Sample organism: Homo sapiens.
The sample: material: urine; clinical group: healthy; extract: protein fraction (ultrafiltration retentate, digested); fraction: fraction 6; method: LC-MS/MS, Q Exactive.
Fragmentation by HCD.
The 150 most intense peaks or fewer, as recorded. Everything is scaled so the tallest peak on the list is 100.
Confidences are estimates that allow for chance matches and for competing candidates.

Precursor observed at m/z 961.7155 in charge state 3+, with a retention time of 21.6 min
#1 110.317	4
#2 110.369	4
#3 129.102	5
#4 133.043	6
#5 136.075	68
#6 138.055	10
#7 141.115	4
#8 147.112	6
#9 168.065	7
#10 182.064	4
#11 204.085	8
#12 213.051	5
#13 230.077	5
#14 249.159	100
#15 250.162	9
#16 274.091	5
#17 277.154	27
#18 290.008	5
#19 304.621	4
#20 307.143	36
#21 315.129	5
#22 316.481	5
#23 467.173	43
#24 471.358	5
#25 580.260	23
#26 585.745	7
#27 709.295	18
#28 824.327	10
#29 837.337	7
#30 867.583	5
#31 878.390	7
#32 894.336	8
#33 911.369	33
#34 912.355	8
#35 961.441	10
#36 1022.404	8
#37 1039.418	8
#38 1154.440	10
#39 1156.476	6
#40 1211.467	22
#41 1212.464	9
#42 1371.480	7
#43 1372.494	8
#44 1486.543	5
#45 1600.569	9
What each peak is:
249.159  a2
136.075  imm(Y)
467.173  y3
307.143  y2
911.369  y7
277.154  b2
580.260  y4
1211.467  y10
709.295  y5
824.327  y6
1154.440  y9
1600.569  y13
250.162  a2 isotope
1212.464  y10 isotope
1022.404  y8-NH3
1039.418  y8
894.336  y7-NH3
1372.494  y11 isotope
1371.480  y11
585.745  b10++
147.112  y1
133.043  imm(C(cam))
1486.543  y12
129.102  y1-H2O
230.077  ND internal
Sequences that fit:
  YISQM[Oxidation]KAC[Carbamidomethyl]DGINDC[Carbamidomethyl]GDQSDELC[Carbamidomethyl]C[Carbamidomethyl]K 99%
Modifications: oxidation on M5, carbamidomethylation on C8, carbamidomethylation on C14, carbamidomethylation on C22 and carbamidomethylation on C23 | Formula: C112H179N33O46S5 | Organism: Homo sapiens | Measured neutral mass: 2882.125 Da